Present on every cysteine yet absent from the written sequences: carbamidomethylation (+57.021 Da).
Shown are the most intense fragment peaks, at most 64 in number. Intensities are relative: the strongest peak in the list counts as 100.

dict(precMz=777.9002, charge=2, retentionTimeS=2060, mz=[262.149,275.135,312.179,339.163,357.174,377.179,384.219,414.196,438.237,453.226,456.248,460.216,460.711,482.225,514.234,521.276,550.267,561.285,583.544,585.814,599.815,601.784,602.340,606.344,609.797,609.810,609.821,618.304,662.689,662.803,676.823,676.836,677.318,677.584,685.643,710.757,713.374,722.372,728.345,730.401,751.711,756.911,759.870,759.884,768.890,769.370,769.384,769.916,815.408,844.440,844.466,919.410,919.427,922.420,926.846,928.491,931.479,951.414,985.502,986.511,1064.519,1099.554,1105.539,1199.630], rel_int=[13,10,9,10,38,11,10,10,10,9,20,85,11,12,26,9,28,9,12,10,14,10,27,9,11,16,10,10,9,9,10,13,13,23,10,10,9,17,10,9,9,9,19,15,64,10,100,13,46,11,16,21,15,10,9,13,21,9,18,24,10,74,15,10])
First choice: ENLVNGISTIHDSR (0.99)
Molecular formula: C64H107N21O24; Error: +3.9 ppm; Explained intensity: 42%; Backbone bonds with an ion: 9 of 13; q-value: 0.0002; From protein: Prefoldin subunit beta (NEF87_003398, A0ABY6HUB8); Residues: 88-101; Protein's organism: Candidatus Lokiarchaeum; Measured neutral mass: 1553.786 Da; Stretches of unproven order: N2-L3, G6-I7, S8-T9, S13-R14
Peak identities: 262.149 = y2 | 339.163 = b3-H2O | 357.174 = b3 | 377.179 = y3 | 438.237 = b4-H2O | 456.248 = b4 | 514.234 = y4 | 599.815 = y11^2+ | 713.374 = y13^2+ | 722.372 = b7-H2O | 768.890 = prec-H2O^2+ | 769.384 = prec-NH3^2+ | 815.408 = y7 | 928.491 = b9 | 985.502 = y9 | 1099.554 = y10

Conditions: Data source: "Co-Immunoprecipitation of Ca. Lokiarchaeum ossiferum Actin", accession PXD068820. Species of origin: Candidatus Lokiarchaeum ossiferum. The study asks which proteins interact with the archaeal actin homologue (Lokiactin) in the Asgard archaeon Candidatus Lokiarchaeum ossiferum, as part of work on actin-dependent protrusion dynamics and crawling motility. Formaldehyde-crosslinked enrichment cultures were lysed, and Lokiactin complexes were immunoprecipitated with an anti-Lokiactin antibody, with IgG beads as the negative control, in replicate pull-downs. The sample: material: formaldehyde-crosslinked cell lysate; treatment: anti-Lokiactin antibody pull-down; extract: immunoprecipitation, on-bead digest. Enzyme used for proteolysis: trypsin. Measured on timsTOF HT.